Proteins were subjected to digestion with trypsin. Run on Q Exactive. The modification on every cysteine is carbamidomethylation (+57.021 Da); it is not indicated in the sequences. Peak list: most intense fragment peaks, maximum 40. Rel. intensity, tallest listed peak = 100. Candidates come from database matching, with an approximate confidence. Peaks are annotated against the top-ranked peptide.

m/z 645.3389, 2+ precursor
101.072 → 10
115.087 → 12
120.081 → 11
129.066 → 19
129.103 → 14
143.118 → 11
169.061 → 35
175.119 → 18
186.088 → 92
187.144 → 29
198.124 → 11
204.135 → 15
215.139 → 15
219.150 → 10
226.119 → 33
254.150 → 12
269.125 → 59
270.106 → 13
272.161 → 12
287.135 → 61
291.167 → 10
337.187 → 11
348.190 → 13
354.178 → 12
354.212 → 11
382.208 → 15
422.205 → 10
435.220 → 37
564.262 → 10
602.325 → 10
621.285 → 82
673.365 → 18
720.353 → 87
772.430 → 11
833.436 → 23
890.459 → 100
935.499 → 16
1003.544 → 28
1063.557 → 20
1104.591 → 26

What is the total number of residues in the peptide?
A total of 14 residues.

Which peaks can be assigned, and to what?
101.072 imm Q; 129.103 y1-H2O; 169.061 b2-NH3; 186.088 b2; 187.144 int. TL-CO; 204.135 y2; 215.139 int. TL; 254.150 int. TLG-H2O; 269.125 b3-H2O; 270.106 b3-NH3; 272.161 int. TLG; 287.135 b3; 291.167 y3; 348.190 y4; 382.208 b4-H2O; 435.220 y5; 564.262 y6; 621.285 y7; 720.353 y8; 833.436 y9; 890.459 y10; 1003.544 y11; 1104.591 y12

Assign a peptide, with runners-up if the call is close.
GQTLGIVGESGSGK, 99%

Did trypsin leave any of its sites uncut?
No site was missed.

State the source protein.
Oligopeptide/dipeptide ABC transporter, ATPase subunit (Pden_1325, A1B1N6), residues 33 to 46.